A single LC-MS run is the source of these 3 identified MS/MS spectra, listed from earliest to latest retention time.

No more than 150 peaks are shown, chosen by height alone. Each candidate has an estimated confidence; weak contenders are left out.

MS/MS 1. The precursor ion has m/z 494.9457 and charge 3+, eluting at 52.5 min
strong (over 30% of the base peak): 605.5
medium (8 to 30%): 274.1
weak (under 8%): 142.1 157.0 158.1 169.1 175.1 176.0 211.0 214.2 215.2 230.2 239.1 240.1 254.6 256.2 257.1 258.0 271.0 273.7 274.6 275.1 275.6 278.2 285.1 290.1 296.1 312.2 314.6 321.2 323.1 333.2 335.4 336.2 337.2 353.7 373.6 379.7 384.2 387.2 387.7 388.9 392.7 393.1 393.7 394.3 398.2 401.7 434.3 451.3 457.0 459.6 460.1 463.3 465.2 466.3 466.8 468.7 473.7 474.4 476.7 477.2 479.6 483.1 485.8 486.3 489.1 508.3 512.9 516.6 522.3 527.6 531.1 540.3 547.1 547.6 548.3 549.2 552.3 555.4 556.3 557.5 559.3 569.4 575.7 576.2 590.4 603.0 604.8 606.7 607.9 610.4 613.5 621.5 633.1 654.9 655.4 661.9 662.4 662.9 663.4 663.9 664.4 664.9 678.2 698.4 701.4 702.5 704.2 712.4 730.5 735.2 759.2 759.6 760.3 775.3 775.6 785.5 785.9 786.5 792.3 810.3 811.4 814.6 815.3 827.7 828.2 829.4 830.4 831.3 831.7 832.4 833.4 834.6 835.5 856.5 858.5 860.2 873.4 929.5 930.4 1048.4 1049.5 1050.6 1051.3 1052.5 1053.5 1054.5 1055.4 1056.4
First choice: [TMTpro]-RIVEEYDVR (90%)
Calculated mass: 1481.8163 Da; Taxon: Streptomyces formicae
Ions assigned: y2 (274.1), prec-H2O 3+ (489.1), b7 2+ (605.5)

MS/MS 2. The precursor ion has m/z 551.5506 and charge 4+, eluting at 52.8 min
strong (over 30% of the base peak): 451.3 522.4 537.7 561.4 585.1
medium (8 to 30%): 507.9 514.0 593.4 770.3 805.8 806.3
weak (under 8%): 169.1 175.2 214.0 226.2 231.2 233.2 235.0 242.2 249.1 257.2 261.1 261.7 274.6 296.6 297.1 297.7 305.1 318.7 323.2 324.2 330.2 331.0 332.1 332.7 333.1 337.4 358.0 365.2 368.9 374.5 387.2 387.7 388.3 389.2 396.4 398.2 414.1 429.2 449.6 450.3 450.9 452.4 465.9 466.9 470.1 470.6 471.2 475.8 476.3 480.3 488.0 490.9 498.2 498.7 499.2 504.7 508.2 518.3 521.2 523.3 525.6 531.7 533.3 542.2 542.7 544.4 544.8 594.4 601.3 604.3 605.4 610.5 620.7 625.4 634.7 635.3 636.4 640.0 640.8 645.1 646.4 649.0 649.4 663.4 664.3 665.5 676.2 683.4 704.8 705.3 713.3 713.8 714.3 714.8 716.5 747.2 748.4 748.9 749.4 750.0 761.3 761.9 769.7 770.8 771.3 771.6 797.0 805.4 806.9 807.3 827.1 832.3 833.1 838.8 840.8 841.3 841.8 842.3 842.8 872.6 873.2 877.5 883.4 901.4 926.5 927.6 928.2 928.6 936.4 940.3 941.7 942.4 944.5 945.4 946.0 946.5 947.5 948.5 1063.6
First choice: [TMTpro]-ESDHGMHVAGTIAAAK[TMTpro] (90%)
Calculated mass: 2202.1712 Da; Taxon: Streptomyces formicae
Ions assigned: y1 (451.3), y1 isotope (452.4), b12 3+ (514.0), b2 (521.2), y2 (522.4), y2 isotope (523.3), b13 3+ (537.7), y9-H2O 2+ (544.4), b14 3+ (561.4), b15 3+ (585.1), y3 (593.4), y3 isotope (594.4), y4 (664.3), y4 isotope (665.5), b11 2+ (713.8), b12 2+ (770.3), b13 2+ (805.8)

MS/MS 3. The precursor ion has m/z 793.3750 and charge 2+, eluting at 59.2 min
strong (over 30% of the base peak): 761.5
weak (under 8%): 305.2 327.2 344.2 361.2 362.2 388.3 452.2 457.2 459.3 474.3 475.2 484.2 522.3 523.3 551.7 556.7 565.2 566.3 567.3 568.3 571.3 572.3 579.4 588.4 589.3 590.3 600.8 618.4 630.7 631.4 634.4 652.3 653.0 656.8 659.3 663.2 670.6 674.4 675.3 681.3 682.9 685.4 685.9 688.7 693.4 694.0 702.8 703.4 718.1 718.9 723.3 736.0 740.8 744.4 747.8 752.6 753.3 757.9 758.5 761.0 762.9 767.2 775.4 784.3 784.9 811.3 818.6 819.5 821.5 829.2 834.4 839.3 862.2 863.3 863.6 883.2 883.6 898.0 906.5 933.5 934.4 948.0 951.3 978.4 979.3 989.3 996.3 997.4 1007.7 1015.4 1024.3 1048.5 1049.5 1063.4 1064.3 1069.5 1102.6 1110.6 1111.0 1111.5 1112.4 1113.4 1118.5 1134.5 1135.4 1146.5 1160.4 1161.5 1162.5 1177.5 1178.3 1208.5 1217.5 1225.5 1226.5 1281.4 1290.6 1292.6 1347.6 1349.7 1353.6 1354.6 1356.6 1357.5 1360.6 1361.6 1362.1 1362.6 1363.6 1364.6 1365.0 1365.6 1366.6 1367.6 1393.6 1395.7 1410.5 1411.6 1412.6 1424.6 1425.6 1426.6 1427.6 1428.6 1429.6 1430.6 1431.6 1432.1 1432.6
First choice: [TMTpro]-M[Oxidation]AEAC[Carbamidomethyl]NDLWR (90%)
Calculated mass: 1584.7349 Da; Taxon: Streptomyces formicae
Ions assigned: y3 (474.3), y3 isotope (475.2), b7 (1112.4), b7 isotope (1113.4)

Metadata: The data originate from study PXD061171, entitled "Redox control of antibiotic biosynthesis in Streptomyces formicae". Sample organism: Streptomyces formicae. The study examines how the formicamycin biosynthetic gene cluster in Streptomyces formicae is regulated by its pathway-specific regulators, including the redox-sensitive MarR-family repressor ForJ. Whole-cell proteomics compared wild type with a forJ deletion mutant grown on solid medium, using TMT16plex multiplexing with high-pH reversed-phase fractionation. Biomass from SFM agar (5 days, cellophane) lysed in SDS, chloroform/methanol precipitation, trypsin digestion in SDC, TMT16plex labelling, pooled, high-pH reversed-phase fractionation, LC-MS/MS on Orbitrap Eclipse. Conditions of this sample: material: whole-cell biomass; medium: SFM agar; time: 5 days growth. enzyme=trypsin. Data were collected with CID fragmentation on Orbitrap Eclipse. The fragment scans are low resolution (about ±0.5 m/z).